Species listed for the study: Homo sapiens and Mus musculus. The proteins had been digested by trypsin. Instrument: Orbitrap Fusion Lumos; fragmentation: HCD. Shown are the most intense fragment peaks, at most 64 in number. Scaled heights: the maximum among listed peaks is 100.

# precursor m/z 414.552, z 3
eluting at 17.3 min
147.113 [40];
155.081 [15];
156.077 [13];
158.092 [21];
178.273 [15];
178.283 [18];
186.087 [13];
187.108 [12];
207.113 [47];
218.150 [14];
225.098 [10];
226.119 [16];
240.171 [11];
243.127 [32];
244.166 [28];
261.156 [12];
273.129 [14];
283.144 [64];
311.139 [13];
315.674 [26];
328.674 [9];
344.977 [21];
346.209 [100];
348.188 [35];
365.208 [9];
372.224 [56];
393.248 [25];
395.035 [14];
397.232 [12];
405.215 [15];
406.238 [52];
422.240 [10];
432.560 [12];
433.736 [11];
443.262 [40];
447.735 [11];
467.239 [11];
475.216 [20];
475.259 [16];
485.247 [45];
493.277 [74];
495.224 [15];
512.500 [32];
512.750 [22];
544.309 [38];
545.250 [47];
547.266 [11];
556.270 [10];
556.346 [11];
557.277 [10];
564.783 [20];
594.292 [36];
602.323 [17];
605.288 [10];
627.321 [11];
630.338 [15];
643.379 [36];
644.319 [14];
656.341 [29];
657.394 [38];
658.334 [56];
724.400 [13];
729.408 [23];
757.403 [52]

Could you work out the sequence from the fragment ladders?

A neutral mass of 1240.634 Da follows from the precursor at m/z 414.552 with charge 3+.

y-ion series, C-terminus onward, starting at 19.018 (water plus a proton):
y1 147.113: +128.095 = K
y2 261.156: +114.043 = N
y3 348.188: +87.032 = S
y4 485.247: +137.059 = H
Difference between MH+ and the last y ion: 756.39 = a gap of unknown composition

b series from the N-terminal end, starting value H+ (1.007):
b? 545.250: +544.243 = a gap of unknown composition
b? 658.334: +113.084 = L/I
b? 757.403: +99.069 = V

Together the steps give (544.243 Da)LVHSNK, with each open stretch written as its mass. Mass does not tell L from I, so L stands for either.

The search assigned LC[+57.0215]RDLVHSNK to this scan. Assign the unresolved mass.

544.243 = LC[+57.0215]RD (calculated 544.243)
Whole peptide: calculated 1240.635 Da, measured 1240.634.

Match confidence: 99%
Peak labels:
ion	m/z
b5	658.334
b6	757.403
b4	545.250
y4	485.247
y1	147.113
y3	348.188
y4²⁺	243.127
a6	729.408
y9²⁺	564.783
a5	630.338
b4²⁺	273.129
y2	261.156
y4-H2O	467.239
b7²⁺	447.735
y9-NH3²⁺	556.270